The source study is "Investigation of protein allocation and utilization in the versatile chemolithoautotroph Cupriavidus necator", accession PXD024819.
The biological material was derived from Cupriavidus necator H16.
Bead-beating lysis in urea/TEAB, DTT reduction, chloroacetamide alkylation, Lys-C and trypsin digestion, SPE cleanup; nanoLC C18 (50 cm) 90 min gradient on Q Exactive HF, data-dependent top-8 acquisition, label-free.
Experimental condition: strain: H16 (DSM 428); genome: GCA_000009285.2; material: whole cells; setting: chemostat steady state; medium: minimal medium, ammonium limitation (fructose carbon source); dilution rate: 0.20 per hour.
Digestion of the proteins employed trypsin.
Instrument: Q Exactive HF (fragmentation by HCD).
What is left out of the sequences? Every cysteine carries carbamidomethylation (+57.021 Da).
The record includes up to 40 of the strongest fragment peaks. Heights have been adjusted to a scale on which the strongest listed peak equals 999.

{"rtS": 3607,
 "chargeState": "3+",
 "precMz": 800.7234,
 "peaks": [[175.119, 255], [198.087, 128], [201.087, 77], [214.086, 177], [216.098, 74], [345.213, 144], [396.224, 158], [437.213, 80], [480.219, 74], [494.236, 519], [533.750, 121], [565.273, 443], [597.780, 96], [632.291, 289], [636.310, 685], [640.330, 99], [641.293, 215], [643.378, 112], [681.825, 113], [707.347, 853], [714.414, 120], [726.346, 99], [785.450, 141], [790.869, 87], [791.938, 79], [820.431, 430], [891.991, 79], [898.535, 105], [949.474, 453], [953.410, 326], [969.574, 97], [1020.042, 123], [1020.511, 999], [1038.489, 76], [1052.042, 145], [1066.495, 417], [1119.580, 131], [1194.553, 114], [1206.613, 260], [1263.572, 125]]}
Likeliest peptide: GVDAHGFDPGLQSVAELAAAGFDR
Estimated confidence: confident, 99%
Modifications: none
Chemical formula: C105H158N30O35
Monoisotopic mass: 2399.1506 Da
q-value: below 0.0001
Source protein: D-alanine--D-alanine ligase (ddl, Q0K6M6)
Neutral mass: 2399.148 Da
Fragment annotation: 175.119 y1, 437.213 y3, 494.236 y4, 565.273 y5, 636.310 y6, 707.347 y7, 820.431 y8, 949.474 y9, 1020.511 y10, 1119.580 y11, 1206.613 y12, 480.219 b5, 953.410 b10, 1066.495 b11, 533.750 b11^2, 1194.553 b12, 597.780 b12^2, 641.293 b13^2, 726.346 b15^2, 790.869 b16^2, 1263.572 b13-H2O, 632.291 b13-H2O^2, 681.825 b14-H2O^2, 198.087 internal QS-H2O, 201.087 internal AE, 216.098 internal QS, 396.224 internal PGLQ
Apparently also in the isolation window: ALPDVSAAVINTNYALAAGLQPTK/3 at m/z 800.10, with 345.213 y3, 643.378 y6, 714.414 y7, 785.450 y8, 898.535 y9, 969.574 y10